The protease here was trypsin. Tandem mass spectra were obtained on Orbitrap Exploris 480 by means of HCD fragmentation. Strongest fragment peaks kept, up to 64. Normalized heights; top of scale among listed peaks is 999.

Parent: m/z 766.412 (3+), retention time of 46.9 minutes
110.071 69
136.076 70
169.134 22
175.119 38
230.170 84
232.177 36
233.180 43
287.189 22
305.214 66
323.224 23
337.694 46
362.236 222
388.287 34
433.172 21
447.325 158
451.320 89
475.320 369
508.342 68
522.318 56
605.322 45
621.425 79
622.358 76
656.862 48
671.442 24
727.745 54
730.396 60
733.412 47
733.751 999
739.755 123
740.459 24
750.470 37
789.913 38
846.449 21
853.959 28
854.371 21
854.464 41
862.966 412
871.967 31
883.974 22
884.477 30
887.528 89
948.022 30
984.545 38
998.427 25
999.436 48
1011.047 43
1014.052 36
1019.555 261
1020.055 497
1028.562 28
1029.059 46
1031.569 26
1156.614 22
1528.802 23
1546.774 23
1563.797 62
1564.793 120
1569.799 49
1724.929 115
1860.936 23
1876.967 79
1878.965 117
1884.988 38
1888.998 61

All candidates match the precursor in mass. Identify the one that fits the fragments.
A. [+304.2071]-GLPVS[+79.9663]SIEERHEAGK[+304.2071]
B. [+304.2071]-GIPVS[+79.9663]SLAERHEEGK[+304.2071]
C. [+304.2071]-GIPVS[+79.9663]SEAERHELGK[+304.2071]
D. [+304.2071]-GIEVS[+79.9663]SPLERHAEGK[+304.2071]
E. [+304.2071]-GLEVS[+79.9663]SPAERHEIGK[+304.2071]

Final answer: C, [+304.2071]-GIPVS[+79.9663]SEAERHELGK[+304.2071]. Matched b and y ions stand at 6 for A, 6 for B, 11 for C, 5 for D and 9 for E.

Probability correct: 98%
Explained peaks: 110.071 [Imm-H] | 305.214 [cleaved tag] | 362.236 [b_1] | 447.325 [a_2] | 451.320 [y_1] | 475.320 [b_2] | 508.342 [y_2] | 522.318 [y_6++] | 621.425 [y_3] | 622.358 [y_8++] | 656.862 [b_10-H3PO4++] | 671.442 [b_4] | 730.396 [y_10++] | 733.751 [parent-H3PO4+++] | 740.459 [b_5-H3PO4] | 750.470 [y_4] | 789.913 [b_12-H3PO4++] | 846.449 [b_13-H3PO4++] | 862.966 [y_13-H3PO4++] | 887.528 [y_5] | 1156.614 [b_9-H3PO4] | 1528.802 [y_11-H3PO4] | 1724.929 [y_13-H3PO4]